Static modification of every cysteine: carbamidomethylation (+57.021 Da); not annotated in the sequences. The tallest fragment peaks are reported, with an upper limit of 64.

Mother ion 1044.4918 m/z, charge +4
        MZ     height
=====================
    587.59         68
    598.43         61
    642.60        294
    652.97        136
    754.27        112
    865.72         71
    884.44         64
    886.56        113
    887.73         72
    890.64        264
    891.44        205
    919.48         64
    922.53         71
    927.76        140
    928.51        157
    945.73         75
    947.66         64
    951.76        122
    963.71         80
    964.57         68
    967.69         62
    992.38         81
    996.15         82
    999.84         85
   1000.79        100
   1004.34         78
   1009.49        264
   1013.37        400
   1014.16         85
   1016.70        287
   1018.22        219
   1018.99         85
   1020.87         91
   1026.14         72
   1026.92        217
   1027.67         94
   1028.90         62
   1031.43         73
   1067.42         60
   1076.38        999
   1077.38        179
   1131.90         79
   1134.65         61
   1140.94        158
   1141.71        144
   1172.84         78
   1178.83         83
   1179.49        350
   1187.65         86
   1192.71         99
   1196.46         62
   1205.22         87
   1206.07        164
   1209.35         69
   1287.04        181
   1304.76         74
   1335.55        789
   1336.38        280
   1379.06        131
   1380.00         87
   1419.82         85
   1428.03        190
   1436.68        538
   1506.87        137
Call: ARN[Deamidated]GEIPFFTGIDSPYEEPEAPELVLDSGQHDREACK
Confidence: tentative, 55%
Could also be: ARNGEIPFFTGIDSPYEEPEAPELVLDSGQ[Deamidated]HDREACK (doubtful, 5%)
These differ only in where the modification sits.
Peak assignments, assuming the first: 1187.65 [y10], 1076.38 [y19 2+], 1205.22 [y21 2+], 1287.04 [y22 2+], 1335.55 [y23 2+], 890.64 [y23 3+], 1379.06 [y24 2+], 919.48 [y24 3+], 1178.83 [y31 3+], 886.56 [b8], 1134.65 [b10], 1304.76 [b12], 652.97 [b12 2+], 1419.82 [b13], 1506.87 [b14], 1013.37 [b18 2+], 887.73 [b8 isotope]

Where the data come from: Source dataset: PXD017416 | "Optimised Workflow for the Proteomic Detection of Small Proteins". Sampled organism(s): Bacillus subtilis subsp. subtilis str. 168. Sample conditions: strain: 168 trp+; material: cells (intracellular proteins); extract: Lys-C digest; method: LTQ Orbitrap Elite, CID. Fragmentation by CID. Fragment masses are of low resolution, good to about 0.5 m/z.